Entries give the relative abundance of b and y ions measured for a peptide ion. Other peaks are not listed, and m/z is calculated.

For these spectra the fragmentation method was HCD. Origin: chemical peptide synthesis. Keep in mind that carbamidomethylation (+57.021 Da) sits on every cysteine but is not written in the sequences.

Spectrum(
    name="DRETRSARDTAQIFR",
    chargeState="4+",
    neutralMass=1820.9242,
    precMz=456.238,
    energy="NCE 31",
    peaks=[(175.119, 267, "y1"), (322.187, 200, "y2"), (363.179, 200, "b9+++"), (373.183, 133, "b6++"), (401.178, 267, "b3"), (435.271, 200, "y3"), (463.227, 133, "b12+++"), (474.592, 1000, "y12+++"), (500.922, 67, "b13+++"), (563.330, 133, "y4"), (582.810, 67, "y10++")]
)

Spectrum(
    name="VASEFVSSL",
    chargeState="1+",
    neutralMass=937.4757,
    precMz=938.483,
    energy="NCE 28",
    peaks=[(171.113, 40, "b2"), (258.145, 80, "b3"), (306.166, 100, "y3"), (387.187, 230, "b4"), (405.234, 40, "y4"), (534.256, 1000, "b5"), (552.303, 130, "y5"), (633.324, 380, "b6"), (720.356, 80, "b7"), (807.388, 30, "b8")]
)

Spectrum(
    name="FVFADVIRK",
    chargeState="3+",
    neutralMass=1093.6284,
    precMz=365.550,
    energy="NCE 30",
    peaks=[(147.113, 80, "y1"), (208.653, 10, "y3++"), (247.144, 240, "b2"), (258.187, 110, "y4++"), (303.214, 100, "y2"), (315.700, 80, "y5++"), (351.219, 160, "y6++"), (394.213, 20, "b3"), (416.298, 310, "y3"), (424.753, 280, "y7++"), (474.287, 20, "y8++"), (515.366, 390, "y4"), (630.393, 1000, "y5"), (701.430, 920, "y6"), (848.499, 140, "y7")]
)

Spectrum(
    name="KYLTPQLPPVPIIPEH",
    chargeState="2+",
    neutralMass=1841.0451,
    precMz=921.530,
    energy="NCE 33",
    peaks=[(156.077, 710, "y1"), (285.119, 90, "y2"), (292.166, 20, "b2"), (382.172, 1000, "y3"), (405.250, 40, "b3"), (471.276, 10, "b8++"), (495.256, 90, "y4"), (506.297, 130, "b4"), (519.803, 10, "b9++"), (569.337, 20, "b10++"), (617.863, 30, "b11++"), (705.393, 140, "y6"), (731.409, 20, "b6"), (844.493, 260, "b7"), (901.514, 10, "y8"), (941.545, 20, "b8"), (998.567, 240, "y9"), (1111.651, 20, "y10"), (1137.667, 80, "b10"), (1336.762, 80, "y12"), (1347.803, 30, "b12"), (1460.888, 40, "b13")]
)

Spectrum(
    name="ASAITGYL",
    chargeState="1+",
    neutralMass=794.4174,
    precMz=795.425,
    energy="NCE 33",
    peaks=[(159.076, 385, "b2"), (230.114, 897, "b3"), (295.165, 1000, "y2"), (343.198, 718, "b4"), (444.245, 641, "b5"), (453.234, 615, "y4"), (501.267, 487, "b6"), (664.330, 333, "b7")]
)

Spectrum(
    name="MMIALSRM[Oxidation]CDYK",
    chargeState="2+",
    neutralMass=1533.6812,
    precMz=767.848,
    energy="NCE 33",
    peaks=[(147.113, 370, "y1"), (263.088, 950, "b2"), (310.176, 1000, "y2"), (376.172, 370, "b3"), (425.203, 50, "y3"), (447.209, 180, "b4"), (544.747, 30, "y8++"), (560.294, 20, "b5"), (580.265, 90, "y9++"), (585.234, 50, "y4"), (613.263, 20, "b10++"), (636.807, 150, "y10++"), (702.328, 70, "y11++"), (732.269, 20, "y5"), (803.427, 60, "b7"), (888.370, 40, "y6"), (975.402, 160, "y7"), (1088.486, 130, "y8"), (1159.523, 240, "y9"), (1225.520, 410, "b10"), (1272.608, 140, "y10"), (1388.583, 60, "b11"), (1403.648, 30, "y11")]
)

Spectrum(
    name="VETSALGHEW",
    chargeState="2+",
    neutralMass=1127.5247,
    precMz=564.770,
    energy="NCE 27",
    peaks=[(205.097, 60, "y1"), (229.118, 630, "b2"), (330.166, 100, "b3"), (334.140, 30, "y2"), (400.190, 20, "y7++"), (417.198, 10, "b4"), (450.714, 50, "y8++"), (471.199, 70, "y3"), (488.235, 30, "b5"), (528.220, 260, "y4"), (601.319, 20, "b6"), (641.304, 220, "y5"), (712.341, 200, "y6"), (795.400, 10, "b8"), (799.373, 280, "y7"), (900.421, 1000, "y8"), (924.442, 40, "b9"), (1029.464, 150, "y9")]
)

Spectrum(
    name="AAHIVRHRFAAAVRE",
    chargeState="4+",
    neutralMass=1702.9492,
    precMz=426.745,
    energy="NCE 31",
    peaks=[(143.081, 50, "b2"), (148.060, 20, "y1"), (280.140, 40, "b3"), (387.225, 20, "b10+++"), (403.230, 30, "y3"), (404.895, 10, "y10+++"), (437.918, 80, "y11+++"), (460.259, 10, "y8++"), (474.267, 50, "y4"), (475.613, 430, "y12+++"), (521.299, 1000, "y13+++"), (528.789, 60, "y9++"), (544.978, 510, "y14+++"), (545.304, 470, "y5"), (580.333, 10, "b10++"), (615.852, 10, "b11++"), (616.341, 20, "y6"), (651.371, 10, "b12++"), (656.373, 10, "y11++"), (763.410, 20, "y7")]
)

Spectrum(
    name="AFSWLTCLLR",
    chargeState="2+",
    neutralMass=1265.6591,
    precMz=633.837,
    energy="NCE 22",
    peaks=[(175.119, 270, "y1"), (219.113, 670, "b2"), (288.203, 220, "y2"), (306.145, 340, "b3"), (481.268, 180, "y7++"), (492.224, 150, "b4"), (524.784, 570, "y8++"), (561.318, 380, "y4"), (598.318, 210, "y9++"), (605.308, 220, "b5"), (662.365, 1000, "y5"), (775.449, 830, "y6"), (961.529, 470, "y7"), (1048.561, 990, "y8")]
)

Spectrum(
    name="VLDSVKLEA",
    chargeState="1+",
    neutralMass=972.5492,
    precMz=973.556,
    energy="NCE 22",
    peaks=[(328.187, 40, "b3"), (415.219, 50, "b4"), (460.277, 320, "y4"), (514.287, 250, "b5"), (559.345, 50, "y5"), (642.382, 230, "b6"), (646.377, 120, "y6"), (755.466, 910, "b7"), (761.404, 50, "y7"), (884.509, 1000, "b8")]
)

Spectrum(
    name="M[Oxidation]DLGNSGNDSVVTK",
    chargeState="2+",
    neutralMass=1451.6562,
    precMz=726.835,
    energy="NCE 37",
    peaks=[(147.113, 270, "y1"), (248.160, 570, "y2"), (263.070, 1000, "b2"), (347.229, 410, "y3"), (376.154, 580, "b3"), (433.175, 50, "b4"), (446.297, 120, "y4"), (533.329, 220, "y5"), (547.218, 20, "b5"), (634.250, 20, "b6"), (648.356, 100, "y6"), (762.399, 50, "y7"), (819.421, 200, "y8"), (906.453, 200, "y9"), (1007.373, 10, "b10"), (1020.496, 90, "y10"), (1077.517, 310, "y11"), (1190.601, 50, "y12"), (1305.628, 20, "y13")]
)

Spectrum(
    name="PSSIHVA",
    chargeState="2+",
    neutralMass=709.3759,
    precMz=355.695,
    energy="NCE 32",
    peaks=[(185.092, 310, "b2"), (189.123, 330, "y2"), (261.637, 1000, "b5++"), (272.124, 600, "b3"), (326.182, 900, "y3"), (385.208, 570, "b4"), (439.266, 90, "y4"), (522.267, 500, "b5"), (526.298, 100, "y5"), (613.330, 380, "y6")]
)

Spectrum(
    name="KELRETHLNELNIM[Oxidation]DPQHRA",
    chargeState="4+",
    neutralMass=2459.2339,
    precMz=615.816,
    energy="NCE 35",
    peaks=[(192.111, 20, "y3++"), (246.156, 80, "y2"), (258.145, 20, "b2"), (304.667, 440, "y5++"), (362.180, 30, "y6++"), (374.540, 10, "b9+++"), (383.215, 220, "y3"), (417.554, 50, "b10+++"), (435.698, 30, "y7++"), (447.743, 180, "b7++"), (455.249, 20, "b11+++"), (492.240, 40, "y8++"), (493.263, 70, "b12+++"), (504.285, 130, "b8++"), (511.274, 160, "y4"), (527.330, 20, "b4"), (549.261, 30, "y9++"), (561.307, 140, "b9++"), (605.803, 20, "y10++"), (608.326, 1000, "y5"), (618.312, 20, "b15+++"), (625.828, 370, "b10++"), (656.373, 40, "b5"), (670.325, 20, "y11++"), (682.370, 250, "b11++"), (723.353, 180, "y6"), (727.346, 70, "y12++"), (739.392, 610, "b12++"), (795.934, 100, "b13++"), (870.389, 90, "y7"), (894.479, 90, "b7"), (926.965, 30, "b15++"), (983.473, 20, "y8"), (1007.563, 30, "b8"), (1097.516, 20, "y9")]
)

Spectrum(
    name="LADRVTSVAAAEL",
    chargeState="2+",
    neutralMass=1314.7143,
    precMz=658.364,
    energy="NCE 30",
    peaks=[(132.102, 170, "y1"), (185.128, 68, "b2"), (261.145, 216, "y2"), (332.182, 125, "y3"), (403.219, 45, "y4"), (421.740, 193, "b8++"), (456.257, 114, "b4"), (457.259, 920, "b9++"), (474.256, 57, "y5"), (492.777, 636, "b10++"), (528.296, 205, "b11++"), (555.325, 68, "b5"), (592.817, 45, "b12++"), (601.822, 57, "y12++"), (656.373, 216, "b6"), (743.405, 136, "b7"), (842.473, 636, "b8"), (860.472, 91, "y9"), (913.510, 875, "b9"), (984.547, 1000, "b10"), (1055.584, 1000, "b11"), (1184.627, 227, "b12")]
)